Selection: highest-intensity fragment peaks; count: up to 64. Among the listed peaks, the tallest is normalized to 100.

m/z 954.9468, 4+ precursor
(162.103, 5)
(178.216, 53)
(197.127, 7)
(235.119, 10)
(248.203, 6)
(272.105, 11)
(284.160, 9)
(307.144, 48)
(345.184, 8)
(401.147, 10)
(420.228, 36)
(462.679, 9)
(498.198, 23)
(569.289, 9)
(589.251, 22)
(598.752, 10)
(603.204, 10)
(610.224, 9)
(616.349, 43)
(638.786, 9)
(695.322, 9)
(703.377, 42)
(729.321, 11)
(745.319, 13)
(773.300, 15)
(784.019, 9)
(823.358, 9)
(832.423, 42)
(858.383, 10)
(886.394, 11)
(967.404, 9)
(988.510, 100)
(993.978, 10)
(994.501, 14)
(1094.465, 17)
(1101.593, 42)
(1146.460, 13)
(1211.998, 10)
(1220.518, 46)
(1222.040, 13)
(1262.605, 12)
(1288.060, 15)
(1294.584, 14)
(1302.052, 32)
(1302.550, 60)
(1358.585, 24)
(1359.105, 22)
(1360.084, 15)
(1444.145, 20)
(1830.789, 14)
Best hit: C(pyrocam)KESDSPHAVTVYMLEPHSC(cam)QYILGVESPVIC(cam)K
Confidence in the match: fair, 75%
Other contenders: anything else [speculative, 25%]
Neutral mass: 3815.758 Da
Labelled peaks: 197.127 is internal-PV; 235.119 is internal-PH; 272.105 is b2; 284.160 is internal-SPV; 307.144 is y2; 401.147 is b3; 420.228 is y3; 462.679 is b8(2+); 498.198 is b9(2+); 589.251 is b11-H2O(2+); 603.204 is b5; 616.349 is y5; 638.786 is b12-H2O(2+); 703.377 is y6; 729.321 is b13(2+); 773.300 is internal-PHSC(cam)QY; 832.423 is y7; 988.510 is y9; 993.978 is y17(2+); 1094.465 is b10; 1101.593 is y10; 1211.998 is b21-NH3(2+); 1220.518 is b21(2+); 1294.584 is b12; 1302.052 is b22(2+); 1302.550 is b22(2+) isotope; 1358.585 is b23(2+); 1830.789 is b16

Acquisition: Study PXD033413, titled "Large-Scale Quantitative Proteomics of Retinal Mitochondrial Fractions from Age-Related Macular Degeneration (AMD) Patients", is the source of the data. Species: Homo sapiens. Conditions of this sample: material: retinal pigment epithelium, organelle-enriched fraction; clinical group: early AMD (Minnesota Grading System stage 2). Digestion protease: trypsin. Which instrument? Orbitrap Fusion Lumos.